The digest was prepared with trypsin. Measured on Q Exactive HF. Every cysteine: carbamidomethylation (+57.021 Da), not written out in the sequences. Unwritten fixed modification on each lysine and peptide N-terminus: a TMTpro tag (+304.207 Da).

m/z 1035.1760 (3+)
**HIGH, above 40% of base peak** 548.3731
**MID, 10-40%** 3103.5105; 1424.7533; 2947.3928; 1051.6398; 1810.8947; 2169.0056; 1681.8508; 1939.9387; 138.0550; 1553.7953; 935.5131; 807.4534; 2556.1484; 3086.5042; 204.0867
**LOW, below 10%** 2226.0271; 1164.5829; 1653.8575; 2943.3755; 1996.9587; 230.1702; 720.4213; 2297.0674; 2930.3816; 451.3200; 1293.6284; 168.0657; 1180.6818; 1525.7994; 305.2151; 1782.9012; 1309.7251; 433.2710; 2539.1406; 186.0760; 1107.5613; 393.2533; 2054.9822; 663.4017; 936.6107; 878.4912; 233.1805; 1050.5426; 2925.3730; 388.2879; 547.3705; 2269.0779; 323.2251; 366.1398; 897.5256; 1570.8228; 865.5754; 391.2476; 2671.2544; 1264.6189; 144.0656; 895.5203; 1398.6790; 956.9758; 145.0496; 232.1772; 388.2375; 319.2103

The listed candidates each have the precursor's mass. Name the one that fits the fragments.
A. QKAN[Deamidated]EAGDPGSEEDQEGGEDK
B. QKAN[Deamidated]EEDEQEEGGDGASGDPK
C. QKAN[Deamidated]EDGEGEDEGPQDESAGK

Option B. Tally of matched b and y ions: 7 for A, 28 for B and 7 for C.

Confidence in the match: 99%
Ion assignments:
  305.2151 tag ion
  433.2710 b1
  451.3200 y1
  548.3731 y2
  663.4017 y3
  720.4213 y4
  807.4534 y5
  865.5754 b2
  878.4912 y6
  935.5131 y7
  936.6107 b3
  1050.5426 y8
  1051.6398 b4
  1107.5613 y9
  1164.5829 y10
  1180.6818 b5
  1293.6284 y11
  1309.7251 b6
  1424.7533 b7
  1525.7994 a8
  1553.7953 b8
  1653.8575 a9
  1681.8508 b9
  1782.9012 a10
  1810.8947 b10
  1939.9387 b11
  1996.9587 b12
  2169.0056 b14
  2226.0271 b15
  2269.0779 a16
  2297.0674 b16
  2539.1406 b19-NH3
  2556.1484 b19
  2671.2544 y20
  3103.5105 precursor